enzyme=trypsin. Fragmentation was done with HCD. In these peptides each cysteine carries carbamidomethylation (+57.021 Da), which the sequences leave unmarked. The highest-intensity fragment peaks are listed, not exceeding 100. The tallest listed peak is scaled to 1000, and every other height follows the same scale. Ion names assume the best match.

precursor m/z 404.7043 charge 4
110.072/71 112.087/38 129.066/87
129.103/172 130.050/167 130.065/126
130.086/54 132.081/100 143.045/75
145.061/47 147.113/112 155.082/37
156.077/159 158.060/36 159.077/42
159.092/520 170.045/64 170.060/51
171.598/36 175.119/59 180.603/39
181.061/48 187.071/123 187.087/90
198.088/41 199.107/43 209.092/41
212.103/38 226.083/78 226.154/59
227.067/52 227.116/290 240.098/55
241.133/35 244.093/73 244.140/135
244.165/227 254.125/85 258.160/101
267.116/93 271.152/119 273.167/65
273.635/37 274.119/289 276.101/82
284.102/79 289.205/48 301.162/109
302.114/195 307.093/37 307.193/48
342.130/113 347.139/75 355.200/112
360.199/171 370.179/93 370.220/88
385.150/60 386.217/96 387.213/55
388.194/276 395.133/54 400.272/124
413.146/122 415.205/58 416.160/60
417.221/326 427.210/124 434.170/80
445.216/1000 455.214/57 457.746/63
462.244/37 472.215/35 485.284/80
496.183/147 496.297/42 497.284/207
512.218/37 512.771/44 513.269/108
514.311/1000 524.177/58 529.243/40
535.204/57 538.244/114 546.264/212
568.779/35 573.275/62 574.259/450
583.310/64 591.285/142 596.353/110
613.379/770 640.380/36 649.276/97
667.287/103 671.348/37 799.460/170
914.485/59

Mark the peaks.
147.113 y1; 244.165 y2; 514.311 y4; 613.379 y5; 307.193 y5 2+; 799.460 y6; 914.485 y7; 457.746 y7 2+; 244.140 b2; 301.162 b3; 388.194 b4; 445.216 b5; 574.259 b6; 129.103 y1-H2O; 130.086 y1-NH3; 226.154 y2-H2O; 496.297 y4-H2O; 497.284 y4-NH3; 596.353 y5-NH3; 512.771 y8-H2O 2+; 227.116 b2-NH3; 370.179 b4-H2O; 427.210 b5-H2O; 273.167 a3; 360.199 a4; 417.221 a5; 546.264 a6; 145.061 internal GS; 159.077 internal GE-CO; 187.071 internal GE; 244.093 internal QD; 271.152 internal NR; 274.119 internal DW-CO; 302.114 internal DW; 370.220 internal VNR; 529.243 internal QDWV; 112.087 imm. R-NH3; 159.092 imm. W

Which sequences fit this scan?
* SRGSGEQDWVNRPK (secure)

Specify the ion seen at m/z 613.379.
That peak, m/z 613.379, is y5: the last 5 residues (VNRPK), charge 1+.

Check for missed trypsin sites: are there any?
Number missed: 1, directly after R2.